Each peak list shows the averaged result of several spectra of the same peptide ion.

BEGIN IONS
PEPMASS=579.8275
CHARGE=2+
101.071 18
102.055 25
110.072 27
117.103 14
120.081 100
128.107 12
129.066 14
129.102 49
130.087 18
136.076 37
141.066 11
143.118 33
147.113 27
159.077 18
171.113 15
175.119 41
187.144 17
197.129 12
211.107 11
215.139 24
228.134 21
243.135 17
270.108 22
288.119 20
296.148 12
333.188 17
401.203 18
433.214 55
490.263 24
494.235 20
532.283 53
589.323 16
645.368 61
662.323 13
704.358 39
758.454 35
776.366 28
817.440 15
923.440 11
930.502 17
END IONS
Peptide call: ASELLLVGGGSR
How sure: confident
Modifications: none
Matched intensity: 35%
Protein's organism: Escherichia coli
Interpreted peaks: 645.368 = y7; 433.214 = y5; 532.283 = y6; 175.119 = y1; 758.454 = y8; 102.055 = immonium E; 270.108 = b3-H2O; 288.119 = b3; 401.203 = b4; 159.077 = b2; 141.066 = b2-H2O

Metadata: The origin of the sample is Escherichia coli. Peptides were fragmented with HCD.